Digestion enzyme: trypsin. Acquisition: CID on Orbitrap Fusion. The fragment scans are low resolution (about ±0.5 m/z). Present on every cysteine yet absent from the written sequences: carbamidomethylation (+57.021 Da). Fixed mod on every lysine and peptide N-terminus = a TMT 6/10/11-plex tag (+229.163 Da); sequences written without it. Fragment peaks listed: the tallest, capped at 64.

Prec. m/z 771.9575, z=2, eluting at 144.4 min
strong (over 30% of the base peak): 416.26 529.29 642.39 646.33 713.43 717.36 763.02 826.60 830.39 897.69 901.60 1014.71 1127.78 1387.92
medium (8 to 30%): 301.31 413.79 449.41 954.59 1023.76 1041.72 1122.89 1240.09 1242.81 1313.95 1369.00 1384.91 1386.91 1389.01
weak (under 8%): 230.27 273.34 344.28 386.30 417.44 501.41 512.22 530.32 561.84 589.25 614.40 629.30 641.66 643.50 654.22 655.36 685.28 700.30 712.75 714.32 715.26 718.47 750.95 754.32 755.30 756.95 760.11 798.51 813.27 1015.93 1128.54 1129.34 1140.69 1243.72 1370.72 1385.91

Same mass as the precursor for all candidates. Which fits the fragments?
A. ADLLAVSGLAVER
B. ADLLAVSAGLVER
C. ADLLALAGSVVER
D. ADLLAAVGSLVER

Best fit: C
Ion matches (b and y): 13 for A, 13 for B, 20 for C and 13 for D.

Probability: 0.99
Peak annotations: 273.34 (a1); 301.31 (b1); 386.30 (y3-NH3); 416.26 (b2); 417.44 (b2+i); 501.41 (a3); 529.29 (b3); 530.32 (b3+i); 589.25 (y5); 614.40 (a4); 629.30 (y6-NH3); 642.39 (b4); 643.50 (b4+i); 646.33 (y6); 700.30 (y7-NH3); 713.43 (b5); 714.32 (b5+i); 717.36 (y7); 718.47 (y7+i); 763.02 (precursor-H2O²⁺); 798.51 (a6); 826.60 (b6); 830.39 (y8); 897.69 (b7); 901.60 (y9); 954.59 (b8); 1014.71 (y10); 1023.76 (b9-H2O); 1041.72 (b9); 1122.89 (b10-H2O); 1127.78 (y11); 1140.69 (b10); 1240.09 (b11); 1242.81 (y12); 1243.72 (y12+i); 1369.00 (b12)